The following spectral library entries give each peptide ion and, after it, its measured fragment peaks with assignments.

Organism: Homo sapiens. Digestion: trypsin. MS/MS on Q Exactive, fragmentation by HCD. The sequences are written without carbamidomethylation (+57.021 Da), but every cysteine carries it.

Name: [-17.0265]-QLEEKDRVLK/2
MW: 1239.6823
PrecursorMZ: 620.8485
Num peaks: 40
102.055 266 Imm-E
110.071 189
120.081 145
129.102 999 y1-H2O
130.086 330 y1-NH3
147.112 583 y1
175.119 174
183.076 250
185.164 113
197.128 318 a2
200.103 737
225.123 166 b2
243.133 174 internal-LE
260.196 189 y2
313.187 170
354.165 151 b3
422.191 183
435.263 118 y7-H2O++
441.719 231 b7++
444.268 336 y7++
477.253 186
491.253 179 b8++
515.364 251 y4
533.797 415
547.795 228 b9++
556.799 252
611.843 372 prec-H2O++
630.391 429 y5
726.328 152 b6
758.485 267 y6
770.414 118
771.417 281
882.434 203 b7
887.530 135 y7
953.504 111 a8
981.495 257 b8
1027.570 123
1066.588 160 a9
1094.581 424 b9
1112.591 168
Confidence: 0.99

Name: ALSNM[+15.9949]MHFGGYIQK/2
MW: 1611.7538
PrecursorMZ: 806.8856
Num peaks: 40
101.071 323 Imm-Q
110.071 233 Imm-H
129.102 815 y1-H2O
130.086 393 y1-NH3
136.076 245 Imm-Y
147.113 646 y1
157.133 777 a2
185.128 477 b2
239.150 210
240.134 311
257.161 629 y2-H2O
258.145 999 y2-NH3
275.171 576 y2
388.255 256 y3
665.360 574 y6
671.306 152 y11++
682.823 381 y12-CH4SO++
714.822 376 y12++
737.340 163 b7-CH4SO
766.372 210
773.342 152 a7
774.883 666 prec-CH4SO++
801.334 224 b7
812.428 664 y7
884.405 175 b8-CH4SO
948.403 249 b8
949.489 749 y8
973.976 232
1041.386 189
1062.444 207 b10
1080.528 460 y9
1133.516 172
1154.473 194
1161.512 474 b11-CH4SO
1197.516 216 a11
1225.510 607 b11
1274.596 337 b12-CH4SO
1338.599 400 b12
1364.643 251 y12-CH4SO
1402.660 151 b13-CH4SO
Confidence: 0.98